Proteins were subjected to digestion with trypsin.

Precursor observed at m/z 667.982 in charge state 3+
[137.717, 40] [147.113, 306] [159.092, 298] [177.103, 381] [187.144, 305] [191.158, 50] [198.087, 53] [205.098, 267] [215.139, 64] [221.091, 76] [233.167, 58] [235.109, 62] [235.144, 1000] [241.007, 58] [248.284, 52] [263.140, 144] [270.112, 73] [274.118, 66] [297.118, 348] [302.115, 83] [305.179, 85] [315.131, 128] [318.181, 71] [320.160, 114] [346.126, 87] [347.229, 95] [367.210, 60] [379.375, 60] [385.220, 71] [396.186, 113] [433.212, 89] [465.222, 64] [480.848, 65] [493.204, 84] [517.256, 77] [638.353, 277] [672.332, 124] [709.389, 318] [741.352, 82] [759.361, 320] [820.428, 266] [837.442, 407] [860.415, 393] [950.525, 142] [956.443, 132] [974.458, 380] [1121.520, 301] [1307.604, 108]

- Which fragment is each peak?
  y1+ +K (147.11) | y3+ +HT (385.22) | y6+ +GTE (672.33) | y7+ +S (759.36) | y8+ +T (860.42) | y9+ +N (974.46) | y10+ +F (1121.52) | y11+ +W (1307.60) | b2+ +VY (263.14) | b3+ +G (320.16) | y3-H2O+ (367.21) | y7-H2O+ (741.35) | y9-H2O+ (956.44) | a2+ (235.14) | int. GF-CO (177.10) | int. GF (205.10) | int. YG (221.09) | int. DW-CO (274.12) | int. DW (302.12) | int. GFL (318.18) | int. GFLD (433.21) | imm(W) (159.09)

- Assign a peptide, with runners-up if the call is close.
  VYGFLDWFNTSGTEHTK (very strong)

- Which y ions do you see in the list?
  y1, y3, y6, y7, y8, y9, y10 and y11.

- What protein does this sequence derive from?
  Outer membrane beta-barrel protein (B0X56_08200, A0A1A9GTB0, Helicobacter pylori), residues 72 to 88 (shared; other genes: 8).

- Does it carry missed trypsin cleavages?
  There are none.

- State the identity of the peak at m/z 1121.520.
  Assignment for m/z 1121.520: y10+, i.e. the last 10 residues (FNTSGTEHTK), charge 1+.